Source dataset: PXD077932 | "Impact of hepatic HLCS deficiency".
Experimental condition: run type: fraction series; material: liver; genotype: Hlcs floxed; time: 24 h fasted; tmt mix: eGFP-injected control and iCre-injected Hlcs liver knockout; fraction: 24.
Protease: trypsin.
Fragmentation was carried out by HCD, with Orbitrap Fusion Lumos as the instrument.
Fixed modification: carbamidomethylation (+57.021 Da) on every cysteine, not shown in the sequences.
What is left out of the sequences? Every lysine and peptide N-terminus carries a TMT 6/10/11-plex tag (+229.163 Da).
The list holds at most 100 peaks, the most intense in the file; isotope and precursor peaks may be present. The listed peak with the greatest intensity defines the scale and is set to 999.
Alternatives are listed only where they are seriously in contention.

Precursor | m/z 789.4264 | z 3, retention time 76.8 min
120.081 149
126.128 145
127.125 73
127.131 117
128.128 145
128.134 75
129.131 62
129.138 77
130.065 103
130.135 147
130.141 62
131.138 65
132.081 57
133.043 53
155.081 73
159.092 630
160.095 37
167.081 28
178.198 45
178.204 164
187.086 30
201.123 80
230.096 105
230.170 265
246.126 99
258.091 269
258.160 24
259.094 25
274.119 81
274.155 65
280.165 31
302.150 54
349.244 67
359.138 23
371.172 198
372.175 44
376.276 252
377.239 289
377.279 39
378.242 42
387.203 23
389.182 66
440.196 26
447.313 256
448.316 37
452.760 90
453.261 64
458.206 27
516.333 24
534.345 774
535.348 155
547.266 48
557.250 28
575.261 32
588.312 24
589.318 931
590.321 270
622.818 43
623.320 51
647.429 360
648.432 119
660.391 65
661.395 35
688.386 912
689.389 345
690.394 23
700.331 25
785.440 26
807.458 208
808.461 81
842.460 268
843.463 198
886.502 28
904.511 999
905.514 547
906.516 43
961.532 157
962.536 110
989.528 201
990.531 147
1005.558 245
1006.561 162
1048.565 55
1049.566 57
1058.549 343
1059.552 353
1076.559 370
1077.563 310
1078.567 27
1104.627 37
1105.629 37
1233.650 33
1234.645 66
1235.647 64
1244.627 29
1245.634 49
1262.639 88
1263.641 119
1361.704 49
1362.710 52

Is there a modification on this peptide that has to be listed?
No, there is none to report.

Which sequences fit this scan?
FPDVPGFSWVTPCISAK, 99%

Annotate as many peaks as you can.
y1	376.276
y2	447.313
y3	534.345
y4	647.429
y5	807.458
y6	904.511
y6^2+	452.760
y7	1005.558
y8	1104.627
b1	377.239
b3	589.318
b4	688.386
b5	785.440
b6	842.460
b7	989.528
b8	1076.559
b9	1262.639
b10	1361.704
y3-H2O	516.333
y6-H2O	886.502
b8-H2O	1058.549
b9-H2O	1244.627
a1	349.244
a4	660.391
a7	961.532
a8	1048.565
a9	1234.645
int(PG)	155.081
int(VT)	201.123
int(PC-CO)	230.096
int(SW-CO)	246.126
int(PC)	258.091
int(SW)	274.119
int(PGF)	302.150
int(TPC)	359.138
int(PCI)	371.172
int(WVT)	387.203
int(PGFS)	389.182
int(VTPC)	458.206
int(PGFSW)	575.261
imm. F	120.081
imm. C(cam)	133.043
imm. W	159.092
whole tag	230.170
reporter	126.128
reporter	127.125
reporter	127.131
reporter	128.128
reporter	128.134
reporter	129.131
reporter	129.138
reporter	130.135
reporter	130.141
reporter	131.138
imm. W iso1	160.095
int(PC) iso1	259.094
int(PCI) iso1	372.175
y1 iso1	377.279
b1 iso1	378.242
y2 iso1	448.316
y6^2+ iso1	453.261
y3 iso1	535.348
b3 iso1	590.321
y4 iso1	648.432
a4 iso1	661.395
b4 iso1	689.389
b4 iso2	690.394
y5 iso1	808.461
b6 iso1	843.463
y6 iso1	905.514
y6 iso2	906.516
a7 iso1	962.536
b7 iso1	990.531
y7 iso1	1006.561
a8 iso1	1049.566
b8-H2O iso1	1059.552
b8 iso1	1077.563
b8 iso2	1078.567
y8 iso1	1105.629
a9 iso1	1235.647
b9 iso1	1263.641
b10 iso1	1362.710